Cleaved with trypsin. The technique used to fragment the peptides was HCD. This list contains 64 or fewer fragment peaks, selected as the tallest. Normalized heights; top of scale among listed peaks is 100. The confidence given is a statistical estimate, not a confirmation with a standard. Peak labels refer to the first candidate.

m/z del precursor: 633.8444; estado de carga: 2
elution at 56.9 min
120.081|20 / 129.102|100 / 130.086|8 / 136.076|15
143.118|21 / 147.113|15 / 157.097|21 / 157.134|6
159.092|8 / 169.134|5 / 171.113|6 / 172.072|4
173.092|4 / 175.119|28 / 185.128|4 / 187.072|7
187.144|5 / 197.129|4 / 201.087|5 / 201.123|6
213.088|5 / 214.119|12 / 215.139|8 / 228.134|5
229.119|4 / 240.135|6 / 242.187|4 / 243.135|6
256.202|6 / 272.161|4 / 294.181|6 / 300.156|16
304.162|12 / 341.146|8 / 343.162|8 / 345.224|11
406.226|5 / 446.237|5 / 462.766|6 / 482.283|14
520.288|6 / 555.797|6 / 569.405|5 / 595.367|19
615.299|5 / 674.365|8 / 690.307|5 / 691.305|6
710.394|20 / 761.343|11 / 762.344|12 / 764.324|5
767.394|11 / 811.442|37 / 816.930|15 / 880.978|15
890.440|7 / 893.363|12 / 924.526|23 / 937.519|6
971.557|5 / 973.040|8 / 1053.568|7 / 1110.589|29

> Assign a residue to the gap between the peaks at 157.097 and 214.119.
The observed gap, 57.022, agrees with the residue mass of glycine (G), 57.021.

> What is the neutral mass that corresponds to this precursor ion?
1265.674 Da, from (m/z − 1.00728) × 2.

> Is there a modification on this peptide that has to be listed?
Yes, it has carbamylation on the N-terminus.

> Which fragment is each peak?
175.119 = y1, 345.224 = y3, 482.283 = y4, 595.367 = y5, 710.394 = y6, 811.442 = y7, 406.226 = y7(2+), 924.526 = y8, 462.766 = y8(2+), 1053.568 = y9, 1110.589 = y10, 555.797 = y10(2+), 157.097 = b1, 214.119 = b2, 343.162 = b3, 767.394 = b7-H2O, 129.102 = a1, 143.118 = internal GL-CO, 171.113 = internal GL, 187.072 = internal GE, 187.144 = internal LT-CO, 197.129 = internal LT-H2O, 201.123 = internal DL-CO, 215.139 = internal LT, 229.119 = internal DL, 243.135 = internal EL, 300.156 = internal GEL

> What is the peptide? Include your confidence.
(+43.01)-LGELTDLHGLR (confidence 99%)